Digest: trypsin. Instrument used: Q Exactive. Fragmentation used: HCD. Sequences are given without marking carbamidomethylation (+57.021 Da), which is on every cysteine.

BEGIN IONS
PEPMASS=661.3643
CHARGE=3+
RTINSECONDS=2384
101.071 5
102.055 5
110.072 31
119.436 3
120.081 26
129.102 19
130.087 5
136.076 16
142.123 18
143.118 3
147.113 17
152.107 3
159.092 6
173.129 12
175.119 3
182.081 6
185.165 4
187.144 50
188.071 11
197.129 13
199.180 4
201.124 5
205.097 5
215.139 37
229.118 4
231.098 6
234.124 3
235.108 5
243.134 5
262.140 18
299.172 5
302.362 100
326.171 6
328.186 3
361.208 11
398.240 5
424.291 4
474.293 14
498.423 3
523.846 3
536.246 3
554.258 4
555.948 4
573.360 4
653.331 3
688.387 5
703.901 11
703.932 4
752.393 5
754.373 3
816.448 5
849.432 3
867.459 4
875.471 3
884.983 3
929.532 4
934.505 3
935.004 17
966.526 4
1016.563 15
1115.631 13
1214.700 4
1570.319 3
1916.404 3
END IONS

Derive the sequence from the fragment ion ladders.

Converting the precursor at m/z 661.3643 (3+) to neutral mass gives 1981.071 Da.

Series: y; read from: C-terminus; start: water plus a proton (19.018):
y1 147.113: +128.095 = K
y2 262.140: +115.027 = D
y3 361.208: +99.068 = V
y4 474.293: +113.085 = L/I
y5 573.360: +99.067 = V
y6 688.387: +115.027 = D
y7 816.448: +128.061 = Q
y8 929.532: +113.084 = L/I
y9 1016.563: +87.031 = S
y10 1115.631: +99.068 = V
y11 1214.700: +99.069 = V
Going from the last y ion to the whole peptide (MH+): 767.38 = a stretch of undetermined residues

b series, read from the N-terminus, starting from a proton (1.007):
b2 215.139: +214.132 = a gap (could be L/I + T, in either order)
b 867.459: +652.320 = a stretch of undetermined residues
b 966.526: +99.067 = V

Given the precursor mass, the b ion at 215.139 and the y ion at 1214.700 break bonds that are 553.25 apart: a stretch of undetermined residues

Combined: [214.132 Da][553.25 Da]VVSLQDVLVDK. These steps give only the mass of each gap. L is written for L/I.

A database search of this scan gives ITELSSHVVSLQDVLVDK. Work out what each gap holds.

IT accounts for the 214.132 gap (calc. 214.132).
ELSSH accounts for the 553.25 gap (calc. 553.250).
Its calculated mass is 1981.073 Da, and the precursor gives 1981.071.

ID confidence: near certain
Fragment ions:
ion	m/z
y1 +K	147.11
y2 +D	262.14
y3 +V	361.21
y4 +L	474.29
y5 +V	573.36
y6 +D	688.39
y7 +Q	816.45
y8 +L	929.53
y9 +S	1016.56
y10 +V	1115.63
y11 +V	1214.70
y17²⁺	935.00
b2 +IT	215.14
b8	867.46
b9 +V	966.53
y1-H2O	129.10
y1-NH3	130.09
y16-H2O²⁺	875.47
b2-H2O	197.13
b3-H2O	326.17
a2	187.14
internal LS-CO	173.13
internal LS	201.12
internal TE	231.10
internal EL	243.13
internal DVL	328.19
immonium Q	101.07
immonium E	102.06
immonium H	110.07